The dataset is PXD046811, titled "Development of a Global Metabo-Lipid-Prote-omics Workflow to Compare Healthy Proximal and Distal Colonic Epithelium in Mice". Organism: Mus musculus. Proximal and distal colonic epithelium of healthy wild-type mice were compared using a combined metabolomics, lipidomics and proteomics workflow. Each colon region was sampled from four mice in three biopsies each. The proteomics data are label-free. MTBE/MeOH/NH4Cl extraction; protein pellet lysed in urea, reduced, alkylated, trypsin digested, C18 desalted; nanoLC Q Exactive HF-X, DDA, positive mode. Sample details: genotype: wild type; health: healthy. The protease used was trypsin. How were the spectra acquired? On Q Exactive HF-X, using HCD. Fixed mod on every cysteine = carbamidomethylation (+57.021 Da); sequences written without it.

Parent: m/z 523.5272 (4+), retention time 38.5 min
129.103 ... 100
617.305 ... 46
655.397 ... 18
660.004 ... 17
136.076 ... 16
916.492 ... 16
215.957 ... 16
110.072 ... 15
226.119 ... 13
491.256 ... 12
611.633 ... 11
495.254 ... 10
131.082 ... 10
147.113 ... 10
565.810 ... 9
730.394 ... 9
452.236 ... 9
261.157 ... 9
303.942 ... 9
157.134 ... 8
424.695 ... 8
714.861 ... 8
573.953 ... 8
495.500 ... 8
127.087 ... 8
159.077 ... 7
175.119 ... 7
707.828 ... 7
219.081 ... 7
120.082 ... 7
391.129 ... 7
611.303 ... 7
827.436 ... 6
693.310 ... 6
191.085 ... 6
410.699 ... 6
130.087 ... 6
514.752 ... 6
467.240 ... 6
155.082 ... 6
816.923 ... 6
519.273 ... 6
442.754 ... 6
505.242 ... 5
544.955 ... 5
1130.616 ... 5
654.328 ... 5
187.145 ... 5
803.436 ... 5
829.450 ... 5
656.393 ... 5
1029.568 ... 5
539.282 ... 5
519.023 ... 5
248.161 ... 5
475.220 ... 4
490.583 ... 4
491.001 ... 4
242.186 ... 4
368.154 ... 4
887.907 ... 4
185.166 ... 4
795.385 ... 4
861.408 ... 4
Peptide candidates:
1. IKGCHDHLTLSVSRPENK	0.99
Modified residues: only the fixed ones
Chemical formula: C88H147N29O28S
Calculated mass: 2090.0691 Da
Error: +5.1 ppm
Matched intensity: 52%
Bonds covered: 11 of 17
Ion assignments: 147.113 -> y1+, 261.157 -> y2+, 131.082 -> y2++, 730.394 -> y6+, 829.450 -> y7+, 916.492 -> y8+, 1029.568 -> y9+, 1130.616 -> y10+, 565.810 -> y10++, 816.923 -> y14++, 544.955 -> y14+++, 617.305 -> y16+++, 660.004 -> y17+++, 495.254 -> y17++++, 242.186 -> b2+, 424.695 -> b7++, 129.103 -> y1-H2O+, 130.087 -> y1-NH3+, 693.310 -> b6-H2O+, 519.023 -> precursor-H2O++++, 519.273 -> precursor-NH3++++, 110.072 -> immonium H, 495.500 -> y17++++ 13C